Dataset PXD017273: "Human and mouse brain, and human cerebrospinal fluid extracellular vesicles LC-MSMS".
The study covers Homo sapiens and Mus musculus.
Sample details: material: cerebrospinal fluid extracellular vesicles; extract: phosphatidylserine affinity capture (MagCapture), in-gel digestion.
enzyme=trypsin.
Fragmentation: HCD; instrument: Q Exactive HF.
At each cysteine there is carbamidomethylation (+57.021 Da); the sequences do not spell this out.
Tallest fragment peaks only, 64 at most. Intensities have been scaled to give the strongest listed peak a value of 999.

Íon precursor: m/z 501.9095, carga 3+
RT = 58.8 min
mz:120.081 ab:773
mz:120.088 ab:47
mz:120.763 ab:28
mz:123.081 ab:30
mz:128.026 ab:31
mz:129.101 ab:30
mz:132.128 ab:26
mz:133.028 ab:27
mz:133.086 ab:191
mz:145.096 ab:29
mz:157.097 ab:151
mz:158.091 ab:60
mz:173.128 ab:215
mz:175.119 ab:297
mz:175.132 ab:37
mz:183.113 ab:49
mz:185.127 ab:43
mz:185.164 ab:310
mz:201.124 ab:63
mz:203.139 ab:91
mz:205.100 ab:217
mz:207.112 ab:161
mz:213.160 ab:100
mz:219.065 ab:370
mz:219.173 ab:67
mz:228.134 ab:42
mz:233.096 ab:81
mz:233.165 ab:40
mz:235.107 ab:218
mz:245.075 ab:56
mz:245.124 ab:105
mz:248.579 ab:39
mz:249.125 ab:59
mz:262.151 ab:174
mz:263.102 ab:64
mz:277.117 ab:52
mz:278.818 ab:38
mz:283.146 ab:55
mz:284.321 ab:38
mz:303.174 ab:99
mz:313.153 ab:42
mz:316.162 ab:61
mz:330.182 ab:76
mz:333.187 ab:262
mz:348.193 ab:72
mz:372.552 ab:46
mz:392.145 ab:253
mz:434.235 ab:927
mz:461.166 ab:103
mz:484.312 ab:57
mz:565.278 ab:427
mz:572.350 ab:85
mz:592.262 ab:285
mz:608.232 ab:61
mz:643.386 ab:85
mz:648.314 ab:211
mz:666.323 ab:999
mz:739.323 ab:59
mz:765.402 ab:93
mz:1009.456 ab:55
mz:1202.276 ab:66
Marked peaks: 666.32: y6+ | 434.24: y4+ | 120.08: immonium F | 565.28: y5+ | 175.12: y1+ | 592.26: b5+ | 333.19: y3+ | 392.15: internal FED | 235.11: internal SF | 205.10: internal TM-CO | 173.13: a2+ | 648.31: y6-H2O+ | 262.15: y2+ | 207.11: internal SF-CO | 245.12: y2-NH3+ | 765.40: y7+ | 233.10: internal TM | 330.18: b3-H2O+ | 348.19: b3+ | 263.10: internal DF | 201.12: b2+ | 316.16: y3-NH3+ | 158.09: y1-NH3+ | 739.32: b6+ | 249.13: internal FE-CO | 245.08: internal ED | 283.15: y5++ | 277.12: internal FE | 183.11: b2-H2O+
Assignment: LSFEDFVTMTASR
Estimated confidence: 99%
Close rivals: none in contention
Mods: none | Error: -0.6 ppm | Order not fixed by the main ion series: L1-S2, E4-D5